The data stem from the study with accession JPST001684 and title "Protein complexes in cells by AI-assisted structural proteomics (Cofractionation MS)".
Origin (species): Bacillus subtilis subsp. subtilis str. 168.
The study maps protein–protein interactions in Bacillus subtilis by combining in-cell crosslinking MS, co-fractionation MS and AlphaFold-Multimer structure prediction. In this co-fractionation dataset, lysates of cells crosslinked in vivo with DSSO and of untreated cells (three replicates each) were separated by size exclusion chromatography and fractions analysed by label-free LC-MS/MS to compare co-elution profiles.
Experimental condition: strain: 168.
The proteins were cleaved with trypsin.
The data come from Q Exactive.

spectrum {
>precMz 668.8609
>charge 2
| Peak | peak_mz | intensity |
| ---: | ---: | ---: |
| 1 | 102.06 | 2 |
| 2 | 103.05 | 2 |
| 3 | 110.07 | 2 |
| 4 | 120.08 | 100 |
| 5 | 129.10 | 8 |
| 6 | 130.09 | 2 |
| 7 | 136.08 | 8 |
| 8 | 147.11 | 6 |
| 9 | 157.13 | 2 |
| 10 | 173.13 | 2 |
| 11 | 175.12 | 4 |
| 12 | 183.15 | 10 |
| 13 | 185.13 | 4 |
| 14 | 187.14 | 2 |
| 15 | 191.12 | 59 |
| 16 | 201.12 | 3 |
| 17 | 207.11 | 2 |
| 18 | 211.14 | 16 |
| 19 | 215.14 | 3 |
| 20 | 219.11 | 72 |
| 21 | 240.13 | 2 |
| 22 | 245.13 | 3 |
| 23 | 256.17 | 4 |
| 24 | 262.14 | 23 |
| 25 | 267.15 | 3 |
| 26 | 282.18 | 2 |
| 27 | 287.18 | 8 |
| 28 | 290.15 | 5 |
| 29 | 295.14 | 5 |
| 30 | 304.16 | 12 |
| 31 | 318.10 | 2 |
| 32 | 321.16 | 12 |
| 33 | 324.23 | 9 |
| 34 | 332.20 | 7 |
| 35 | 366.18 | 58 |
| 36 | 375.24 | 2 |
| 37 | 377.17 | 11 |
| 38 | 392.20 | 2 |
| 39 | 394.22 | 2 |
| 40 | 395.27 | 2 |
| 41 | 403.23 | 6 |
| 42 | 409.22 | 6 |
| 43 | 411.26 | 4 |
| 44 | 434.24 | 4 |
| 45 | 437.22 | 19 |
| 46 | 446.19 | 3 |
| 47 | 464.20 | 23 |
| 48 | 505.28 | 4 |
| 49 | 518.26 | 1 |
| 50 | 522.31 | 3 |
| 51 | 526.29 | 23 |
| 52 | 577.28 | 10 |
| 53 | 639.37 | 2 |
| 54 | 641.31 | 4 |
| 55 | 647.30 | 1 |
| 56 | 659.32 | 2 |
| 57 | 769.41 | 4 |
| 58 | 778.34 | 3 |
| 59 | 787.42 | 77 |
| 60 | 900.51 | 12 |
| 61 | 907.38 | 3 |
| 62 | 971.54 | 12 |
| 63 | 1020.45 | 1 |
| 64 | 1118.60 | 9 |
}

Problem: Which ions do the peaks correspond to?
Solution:
147.11 → y1 +K
262.14 → y2 +D
377.17 → y3 +N[Deamidated]
464.20 → y4 +S
577.28 → y5 +L
787.42 → y7 +PL
394.22 → y7^2
900.51 → y8 +L
971.54 → y9 +A
1118.60 → y10 +F
219.11 → b2 +AF
366.18 → b3 +F
437.22 → b4 +A
129.10 → y1-H2O
130.09 → y1-NH3
446.19 → y4-H2O
769.41 → y7-H2O
191.12 → a2
409.22 → a4
157.13 → internal AL-CO
173.13 → internal LS-CO
183.15 → internal LP-CO
185.13 → internal AL
201.12 → internal LS
211.14 → internal LP
267.15 → internal FF-CO
282.18 → internal ALP
295.14 → internal FF
318.10 → internal SN[Deamidated]D
324.23 → internal LPL
332.20 → internal FAL
395.27 → internal ALPL
411.26 → internal PLLS
526.29 → internal PLLSN[Deamidated]
641.31 → internal PLLSN[Deamidated]D
120.08 → F immonium

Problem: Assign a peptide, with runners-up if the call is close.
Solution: AFFALPLLSN[Deamidated]DK [high]

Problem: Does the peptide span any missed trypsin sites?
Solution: There are none.